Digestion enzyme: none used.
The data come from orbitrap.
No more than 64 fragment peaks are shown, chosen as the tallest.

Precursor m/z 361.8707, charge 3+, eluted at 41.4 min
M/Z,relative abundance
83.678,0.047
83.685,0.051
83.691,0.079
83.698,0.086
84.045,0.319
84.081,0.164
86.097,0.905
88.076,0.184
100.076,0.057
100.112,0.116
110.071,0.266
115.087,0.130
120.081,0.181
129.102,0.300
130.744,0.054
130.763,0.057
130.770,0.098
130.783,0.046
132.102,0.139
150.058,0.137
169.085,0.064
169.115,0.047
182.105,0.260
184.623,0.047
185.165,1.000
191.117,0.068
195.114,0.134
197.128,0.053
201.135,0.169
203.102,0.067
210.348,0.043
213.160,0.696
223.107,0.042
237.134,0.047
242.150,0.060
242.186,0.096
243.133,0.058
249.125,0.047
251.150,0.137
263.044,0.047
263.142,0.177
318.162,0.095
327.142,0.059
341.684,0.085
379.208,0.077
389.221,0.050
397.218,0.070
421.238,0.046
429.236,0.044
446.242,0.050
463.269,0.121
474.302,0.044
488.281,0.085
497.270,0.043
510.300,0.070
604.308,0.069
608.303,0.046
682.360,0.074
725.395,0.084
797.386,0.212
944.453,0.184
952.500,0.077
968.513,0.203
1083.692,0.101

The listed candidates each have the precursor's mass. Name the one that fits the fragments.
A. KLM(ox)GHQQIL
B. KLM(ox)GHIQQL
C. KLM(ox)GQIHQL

C. The counts of b and y ions that match are 6 for A, 6 for B and 8 for C.

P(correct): 99%
Peak annotations:
mz,ion
84.05,imm. Q-NH3
84.08,imm. K-NH3
86.10,imm. L/I
110.07,imm. H
132.10,y1
195.11,b3++
242.15,y2-H2O
242.19,b2
243.13,y2-NH3
379.21,y3-H2O
389.22,b3
397.22,y3
446.24,b4
510.30,y4
952.50,b8
Probable co-eluting peptide: AAFDGHAREL/3 at m/z 362.85, with y4 488.28, y6 682.36, y7 797.39, y8 944.45